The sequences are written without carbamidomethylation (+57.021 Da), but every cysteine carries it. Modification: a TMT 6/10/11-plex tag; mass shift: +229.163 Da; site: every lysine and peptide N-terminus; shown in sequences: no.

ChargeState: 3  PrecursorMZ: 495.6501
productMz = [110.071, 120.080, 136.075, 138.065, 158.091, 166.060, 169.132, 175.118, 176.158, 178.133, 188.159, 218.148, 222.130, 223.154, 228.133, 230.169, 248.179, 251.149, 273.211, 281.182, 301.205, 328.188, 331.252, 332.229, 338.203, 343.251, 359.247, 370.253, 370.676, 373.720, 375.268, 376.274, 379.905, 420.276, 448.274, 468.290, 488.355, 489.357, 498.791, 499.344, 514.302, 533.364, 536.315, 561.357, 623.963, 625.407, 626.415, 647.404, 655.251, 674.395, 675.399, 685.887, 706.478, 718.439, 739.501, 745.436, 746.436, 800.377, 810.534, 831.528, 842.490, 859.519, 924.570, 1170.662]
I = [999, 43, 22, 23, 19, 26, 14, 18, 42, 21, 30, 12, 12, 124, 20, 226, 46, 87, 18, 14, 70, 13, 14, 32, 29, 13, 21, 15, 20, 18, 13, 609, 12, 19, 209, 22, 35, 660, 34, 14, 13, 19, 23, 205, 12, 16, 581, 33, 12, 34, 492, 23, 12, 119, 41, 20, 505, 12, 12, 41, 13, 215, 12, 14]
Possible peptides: {"LAFNALHLK": "55%", "LAFNALLHK": "20%"}
Two adjacent residues could be the other way round.
Neutral mass: 1483.928 Da
Matched peaks, taking the likeliest candidate: {"376.274": "y1", "489.357": "y2", "626.415": "y3", "739.501": "y4", "370.253": "y4^2", "810.534": "y5", "924.570": "y6", "343.251": "b1", "561.357": "b3", "675.399": "b4", "746.436": "b5", "859.519": "b6", "498.791": "b7^2", "359.247": "y1-NH3", "842.490": "b6-NH3", "533.364": "a3", "647.404": "a4", "718.439": "a5", "831.528": "a6", "223.154": "int LH-CO", "251.149": "int LH", "110.071": "imm. H", "120.080": "imm. F", "230.169": "whole tag"}

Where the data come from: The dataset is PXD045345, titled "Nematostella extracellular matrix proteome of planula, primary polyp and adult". Sample source (organism): Nematostella vectensis. Experimental condition: material: decellularized mesoglea (extracellular matrix). Digestion enzyme: trypsin. Source instrument: Q Exactive.